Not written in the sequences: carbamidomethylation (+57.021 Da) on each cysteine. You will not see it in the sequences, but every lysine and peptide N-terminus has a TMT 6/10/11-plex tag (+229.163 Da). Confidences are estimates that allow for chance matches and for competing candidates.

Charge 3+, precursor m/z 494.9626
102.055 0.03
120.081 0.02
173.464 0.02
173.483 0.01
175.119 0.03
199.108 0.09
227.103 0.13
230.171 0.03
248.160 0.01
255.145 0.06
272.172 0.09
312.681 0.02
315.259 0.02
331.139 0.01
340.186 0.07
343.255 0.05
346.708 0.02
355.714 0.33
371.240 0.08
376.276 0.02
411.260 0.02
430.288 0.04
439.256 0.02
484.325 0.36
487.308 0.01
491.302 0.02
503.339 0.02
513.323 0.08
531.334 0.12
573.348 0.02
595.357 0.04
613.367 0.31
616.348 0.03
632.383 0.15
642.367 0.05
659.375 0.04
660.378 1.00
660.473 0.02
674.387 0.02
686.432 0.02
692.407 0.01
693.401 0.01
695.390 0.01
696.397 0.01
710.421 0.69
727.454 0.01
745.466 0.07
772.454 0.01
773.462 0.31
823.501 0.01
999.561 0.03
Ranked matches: {"ISTELPELVPR": "99%"}
Modified residues: only the fixed ones
Chemical formula: C64[13C]4H116N15[15N]O20
Monoisotopic mass: 1481.8656 Da
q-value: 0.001
Protein: Uncharacterized protein (CHLRE_13g584200v5, A8HU96)
Protein positions: 920-930
Taxon: Chlamydomonas reinhardtii
Peaks accounted for:
102.055	immonium E
175.119	y1
199.108	internal PE-CO
227.103	internal PE
230.171	tag ion
255.145	y2-NH3
272.172	y2
315.259	a1
340.186	internal ELP
343.255	b1
346.708	y6-H2O^2
355.714	y6^2
371.240	y3
430.288	b2
439.256	internal PELV
484.325	y4
503.339	a3
513.323	b3-H2O
531.334	b3
595.357	y5-H2O
613.367	y5
632.383	a4
642.367	b4-H2O
660.378	b4
692.407	y6-H2O
710.421	y6
745.466	a5
773.462	b5
823.501	y7
999.561	b7

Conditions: Derived from Chlamydomonas reinhardtii. The digesting enzyme was trypsin. Data were collected with HCD fragmentation on Orbitrap Fusion.